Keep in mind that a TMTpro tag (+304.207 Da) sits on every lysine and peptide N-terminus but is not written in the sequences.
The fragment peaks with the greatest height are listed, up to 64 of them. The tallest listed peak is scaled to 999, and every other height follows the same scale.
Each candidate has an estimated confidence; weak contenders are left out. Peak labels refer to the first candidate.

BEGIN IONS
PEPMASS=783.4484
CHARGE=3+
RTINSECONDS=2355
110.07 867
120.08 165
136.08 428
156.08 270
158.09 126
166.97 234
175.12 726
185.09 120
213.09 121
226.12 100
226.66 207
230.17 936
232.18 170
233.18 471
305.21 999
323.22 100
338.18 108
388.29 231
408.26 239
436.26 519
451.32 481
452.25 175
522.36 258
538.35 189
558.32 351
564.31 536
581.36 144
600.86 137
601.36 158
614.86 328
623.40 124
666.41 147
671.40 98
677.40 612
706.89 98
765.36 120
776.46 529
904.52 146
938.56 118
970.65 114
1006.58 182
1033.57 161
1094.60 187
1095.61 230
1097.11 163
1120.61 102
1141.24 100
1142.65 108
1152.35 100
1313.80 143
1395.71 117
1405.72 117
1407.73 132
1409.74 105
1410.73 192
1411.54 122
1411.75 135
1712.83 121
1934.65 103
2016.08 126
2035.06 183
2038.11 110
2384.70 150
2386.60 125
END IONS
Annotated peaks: 538.35 is y2 | 970.65 is y3 | 436.26 is b1 | 564.31 is b2 | 677.40 is b3 | 776.46 is b4 | 904.52 is b5 | 1033.57 is b6 | 1120.61 is b7 | 408.26 is a1 | 305.21 is intact tag
What it could be:
1) MQLVQESEEKKS | firm
PTMs: only the fixed ones; Chemical formula: C83[13C]21H177N19[15N]6O32S; Calculated monoisotopic mass: 2347.3239 Da; Mass error: -0.2 ppm; Intensity explained: 27%; Bond coverage: 9 of 11; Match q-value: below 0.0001; Source protein: Protein PIGBOS1 (PIGBOS1, A0A0B4J2F0); Taxon: Homo sapiens; Residues the ladder does not order: K11-S12

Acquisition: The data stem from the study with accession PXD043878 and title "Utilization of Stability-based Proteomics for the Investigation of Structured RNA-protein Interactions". The sample is from Homo sapiens. Sample conditions: strain: LNCaP; material: nuclear lysate. Enzyme used for proteolysis: trypsin. Acquisition details: instrument Orbitrap Exploris 480, fragmentation HCD.